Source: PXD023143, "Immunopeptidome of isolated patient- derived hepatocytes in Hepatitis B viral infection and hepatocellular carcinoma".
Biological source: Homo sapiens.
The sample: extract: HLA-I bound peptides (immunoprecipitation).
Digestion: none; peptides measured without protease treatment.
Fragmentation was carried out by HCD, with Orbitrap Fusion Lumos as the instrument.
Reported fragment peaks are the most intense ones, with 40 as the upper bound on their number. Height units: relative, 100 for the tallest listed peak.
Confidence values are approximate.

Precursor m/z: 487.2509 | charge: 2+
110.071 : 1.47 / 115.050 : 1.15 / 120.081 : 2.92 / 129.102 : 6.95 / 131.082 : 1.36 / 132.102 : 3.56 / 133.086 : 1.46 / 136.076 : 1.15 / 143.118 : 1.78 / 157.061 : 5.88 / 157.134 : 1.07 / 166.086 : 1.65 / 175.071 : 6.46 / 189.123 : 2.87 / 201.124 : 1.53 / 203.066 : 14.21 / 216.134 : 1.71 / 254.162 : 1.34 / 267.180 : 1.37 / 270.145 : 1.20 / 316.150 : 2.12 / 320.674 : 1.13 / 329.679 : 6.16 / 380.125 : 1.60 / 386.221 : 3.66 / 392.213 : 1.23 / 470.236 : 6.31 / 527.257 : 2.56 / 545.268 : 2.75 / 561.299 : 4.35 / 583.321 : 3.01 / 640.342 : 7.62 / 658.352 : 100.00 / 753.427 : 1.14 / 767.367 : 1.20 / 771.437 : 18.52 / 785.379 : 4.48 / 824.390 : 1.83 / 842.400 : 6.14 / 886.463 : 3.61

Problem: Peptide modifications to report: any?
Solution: No, none.

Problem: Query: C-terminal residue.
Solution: The residue is leucine or isoleucine (L/I).

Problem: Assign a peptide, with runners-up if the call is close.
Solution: SDLPRTDGL (99%)

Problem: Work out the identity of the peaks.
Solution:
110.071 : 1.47 ? / 115.050 : 1.15 ? / 120.081 : 2.92 ? / 129.102 : 6.95 ? / 131.082 : 1.36 ? / 132.102 : 3.56 y1 / 133.086 : 1.46 ? / 136.076 : 1.15 ? / 143.118 : 1.78 ? / 157.061 : 5.88 ? / 157.134 : 1.07 ? / 166.086 : 1.65 ? / 175.071 : 6.46 a2 / 189.123 : 2.87 y2 / 201.124 : 1.53 ? / 203.066 : 14.21 b2 / 216.134 : 1.71 ? / 254.162 : 1.34 int(PR) / 267.180 : 1.37 ? / 270.145 : 1.20 ? / 316.150 : 2.12 b3 / 320.674 : 1.13 y6-H2O++ / 329.679 : 6.16 y6++ / 380.125 : 1.60 ? / 386.221 : 3.66 y7++ / 392.213 : 1.23 ? / 470.236 : 6.31 int(PRTD) / 527.257 : 2.56 int(PRTDG) / 545.268 : 2.75 ? / 561.299 : 4.35 y5 / 583.321 : 3.01 ? / 640.342 : 7.62 y6-H2O / 658.352 : 100.00 y6 / 753.427 : 1.14 y7-H2O / 767.367 : 1.20 b7-H2O / 771.437 : 18.52 y7 / 785.379 : 4.48 b7 / 824.390 : 1.83 b8-H2O / 842.400 : 6.14 b8 / 886.463 : 3.61 y8

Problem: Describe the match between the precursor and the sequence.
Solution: Compared with the calculated m/z (487.2511), the error amounts to -0.4 ppm.

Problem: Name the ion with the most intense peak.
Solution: The peak at m/z 658.352 is y6: the last 6 residues (PRTDGL), charge 1+.

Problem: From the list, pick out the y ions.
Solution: y1, y2, y5, y6, y7 and y8.

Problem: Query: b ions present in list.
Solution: b2, b3, b7 and b8.